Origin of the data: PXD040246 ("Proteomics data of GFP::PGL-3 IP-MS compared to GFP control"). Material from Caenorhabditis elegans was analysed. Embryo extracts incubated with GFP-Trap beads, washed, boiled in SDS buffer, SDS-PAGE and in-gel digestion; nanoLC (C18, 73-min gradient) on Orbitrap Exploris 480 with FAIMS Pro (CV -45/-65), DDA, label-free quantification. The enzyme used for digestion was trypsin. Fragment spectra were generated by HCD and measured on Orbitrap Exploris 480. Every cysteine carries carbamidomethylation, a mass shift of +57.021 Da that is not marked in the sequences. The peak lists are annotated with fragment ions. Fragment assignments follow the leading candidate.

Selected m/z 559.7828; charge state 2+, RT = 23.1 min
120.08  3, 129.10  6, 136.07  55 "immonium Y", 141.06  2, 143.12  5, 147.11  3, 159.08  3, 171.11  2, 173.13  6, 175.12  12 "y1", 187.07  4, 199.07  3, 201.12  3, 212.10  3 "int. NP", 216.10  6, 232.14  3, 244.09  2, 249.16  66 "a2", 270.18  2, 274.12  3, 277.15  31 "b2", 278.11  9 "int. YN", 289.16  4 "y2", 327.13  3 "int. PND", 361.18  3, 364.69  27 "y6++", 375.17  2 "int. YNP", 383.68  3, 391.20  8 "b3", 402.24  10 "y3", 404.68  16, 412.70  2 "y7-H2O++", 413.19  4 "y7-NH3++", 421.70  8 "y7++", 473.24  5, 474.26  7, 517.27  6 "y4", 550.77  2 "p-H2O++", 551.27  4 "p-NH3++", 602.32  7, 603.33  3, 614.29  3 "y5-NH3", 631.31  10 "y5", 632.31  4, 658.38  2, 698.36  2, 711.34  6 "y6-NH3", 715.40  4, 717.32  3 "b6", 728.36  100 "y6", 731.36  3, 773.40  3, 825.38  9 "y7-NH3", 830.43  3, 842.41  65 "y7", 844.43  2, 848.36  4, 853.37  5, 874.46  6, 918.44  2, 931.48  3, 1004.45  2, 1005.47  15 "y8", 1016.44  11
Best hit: LYNPNDLNR (very strong, 99%)
Modified residues: none | Elemental formula: C48H75N15O16 | Precursor mass error: -0.5 ppm | Explained intensity: 75% | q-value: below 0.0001 | Observed mass: 1117.551 Da | Order taken from the database: none